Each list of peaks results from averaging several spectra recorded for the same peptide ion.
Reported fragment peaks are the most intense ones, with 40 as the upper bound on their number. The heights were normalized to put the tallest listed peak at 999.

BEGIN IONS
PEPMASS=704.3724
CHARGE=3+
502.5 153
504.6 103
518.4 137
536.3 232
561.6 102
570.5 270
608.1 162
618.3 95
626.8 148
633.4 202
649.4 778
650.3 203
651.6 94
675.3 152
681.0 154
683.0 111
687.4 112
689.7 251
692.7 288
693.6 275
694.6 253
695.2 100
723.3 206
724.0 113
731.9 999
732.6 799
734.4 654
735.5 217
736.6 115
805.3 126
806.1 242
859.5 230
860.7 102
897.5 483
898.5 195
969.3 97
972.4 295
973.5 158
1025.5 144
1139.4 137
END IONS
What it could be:
#1 LKEMFPIINQYTDMLVR [confident, 99%]
Molecular formula: C96H155N23O26S2
Explained intensity: 53%
Backbone bonds with an ion: 9 of 16
Taxon: Rattus norvegicus
Order not fixed by the main ion series: L1-F5, P6-I7, M14-V16
Fragment assignments: 518.4 y4+; 570.5 y9++; 608.1 b10++; 626.8 y10++; 633.4 y5+; 649.4 b5+; 650.3 b5+ isotope; 689.7 b11++; 731.9 y12++; 734.4 y6+; 735.5 y6+ isotope; 859.5 b7+; 897.5 y7+; 898.5 y7+ isotope; 969.3 b16++; 1025.5 y8+

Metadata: The biological source of the sample is Rattus norvegicus. Fragmentation by CID. Low-resolution MS/MS; allow 0.5 m/z on fragment masses.